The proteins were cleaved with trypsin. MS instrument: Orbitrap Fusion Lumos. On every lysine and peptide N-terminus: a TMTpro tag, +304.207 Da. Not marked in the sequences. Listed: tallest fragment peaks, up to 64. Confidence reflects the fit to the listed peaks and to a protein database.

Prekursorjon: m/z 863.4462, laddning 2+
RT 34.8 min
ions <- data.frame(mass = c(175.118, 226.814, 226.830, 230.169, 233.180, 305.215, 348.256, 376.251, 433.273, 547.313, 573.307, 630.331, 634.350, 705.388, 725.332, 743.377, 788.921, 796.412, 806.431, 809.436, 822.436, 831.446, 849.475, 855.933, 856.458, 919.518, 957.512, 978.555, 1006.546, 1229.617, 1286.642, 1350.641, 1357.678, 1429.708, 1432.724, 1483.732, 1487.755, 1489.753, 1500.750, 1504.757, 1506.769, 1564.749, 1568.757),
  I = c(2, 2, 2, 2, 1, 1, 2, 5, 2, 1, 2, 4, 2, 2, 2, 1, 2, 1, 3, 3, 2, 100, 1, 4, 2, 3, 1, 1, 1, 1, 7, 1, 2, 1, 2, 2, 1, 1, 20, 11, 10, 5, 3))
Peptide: AGGGSATLSM(ox)GQAAAR 90%
Mods: oxidation on M10; Calculated mass: 1724.8800 Da; Precursor error: -1.3 ppm; Share of listed intensity explained: 62%; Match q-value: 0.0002; Observed mass: 1724.878 Da
Peak identities: 175.12 y1, 573.31 y6, 1350.64 y15, 376.25 b1, 433.27 b2, 547.31 b4, 634.35 b5, 705.39 b6, 806.43 b7, 919.52 b8, 1006.55 b9, 743.38 y8-CH4SO, 856.46 y9-CH4SO, 957.51 y10-CH4SO, 1229.62 y14-CH4SO, 1286.64 y15-CH4SO, 348.26 a1, 978.56 a9, 831.45 precursor-CH4SO 2+, 305.22 whole tag